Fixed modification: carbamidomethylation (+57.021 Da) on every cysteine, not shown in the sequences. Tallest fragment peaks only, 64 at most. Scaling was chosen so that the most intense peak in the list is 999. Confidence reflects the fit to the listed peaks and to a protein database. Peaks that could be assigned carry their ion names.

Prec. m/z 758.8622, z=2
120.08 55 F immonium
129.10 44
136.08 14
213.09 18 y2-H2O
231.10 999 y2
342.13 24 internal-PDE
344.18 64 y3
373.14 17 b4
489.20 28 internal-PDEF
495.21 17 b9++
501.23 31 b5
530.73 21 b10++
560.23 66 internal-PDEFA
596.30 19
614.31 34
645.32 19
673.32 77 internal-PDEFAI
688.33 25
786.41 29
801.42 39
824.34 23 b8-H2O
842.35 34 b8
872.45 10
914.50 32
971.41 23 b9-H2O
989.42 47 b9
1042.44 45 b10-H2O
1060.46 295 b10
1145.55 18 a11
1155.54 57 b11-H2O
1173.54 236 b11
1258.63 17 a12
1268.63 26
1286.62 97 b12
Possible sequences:
#1 EGDAKPDEFAIIPD: 99%
Elemental formula: C67H101N15O25; Error: +0.4 ppm; Explained intensity: 89%; Bond coverage: 7 of 13; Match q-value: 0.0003; Protein match: Uncharacterized protein (SMACR_00628, A0A8S8ZR78); Location: 77-90; Protein's organism: Sordaria macrospora; Peptide ends: one end was not made by the enzyme; Residues the ladder does not order: E1-A4, P6-E8, P13-D14

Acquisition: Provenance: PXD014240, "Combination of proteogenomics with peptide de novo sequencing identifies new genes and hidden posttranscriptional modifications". Sample origin: Sordaria macrospora. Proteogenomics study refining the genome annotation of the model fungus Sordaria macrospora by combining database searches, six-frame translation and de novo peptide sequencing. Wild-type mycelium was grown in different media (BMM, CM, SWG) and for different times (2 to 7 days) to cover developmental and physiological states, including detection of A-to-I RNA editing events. Recorded for this sample: strain: R19027 (wild type); genotype: wild type; genome: PRJNA391581; material: mycelium; time: 7 days; medium: BMM liquid medium; method: trypsin digestion, pH 8. Digest: trypsin.